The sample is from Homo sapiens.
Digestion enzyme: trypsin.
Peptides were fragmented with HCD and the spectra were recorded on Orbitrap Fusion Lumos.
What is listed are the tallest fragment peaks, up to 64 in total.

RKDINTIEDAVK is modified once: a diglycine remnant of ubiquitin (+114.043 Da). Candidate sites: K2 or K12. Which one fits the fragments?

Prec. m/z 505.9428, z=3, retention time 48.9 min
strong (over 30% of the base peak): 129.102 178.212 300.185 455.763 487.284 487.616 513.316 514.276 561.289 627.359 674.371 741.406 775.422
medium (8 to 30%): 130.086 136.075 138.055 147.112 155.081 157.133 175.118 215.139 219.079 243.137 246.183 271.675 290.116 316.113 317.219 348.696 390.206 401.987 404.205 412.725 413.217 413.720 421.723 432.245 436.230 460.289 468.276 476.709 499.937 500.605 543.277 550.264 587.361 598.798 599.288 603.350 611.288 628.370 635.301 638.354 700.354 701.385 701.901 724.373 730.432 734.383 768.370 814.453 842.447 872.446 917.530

The modification is placed on K2, which gives RK[GG]DINTIEDAVK. ion(s): y5 at 561.289, y6 at 674.371 and y7 at 775.422 | fits: K2 | does not fit: K12.

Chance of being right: 99%
Peak labels: 147.112 = y1, 246.183 = y2, 317.219 = y3, 432.245 = y4, 561.289 = y5, 674.371 = y6, 775.422 = y7, 514.276 = b3, 627.359 = b4, 741.406 = b5, 842.447 = b6, 421.723 = b6 2+, 129.102 = y1-H2O, 130.086 = y1-NH3, 543.277 = y5-H2O, 872.446 = y8-NH3, 436.230 = y8-H2O 2+, 724.373 = b5-NH3, 412.725 = b6-H2O 2+, 413.217 = b6-NH3 2+, 814.453 = a6, 499.937 = p-H2O 3+, 316.113 = int EDA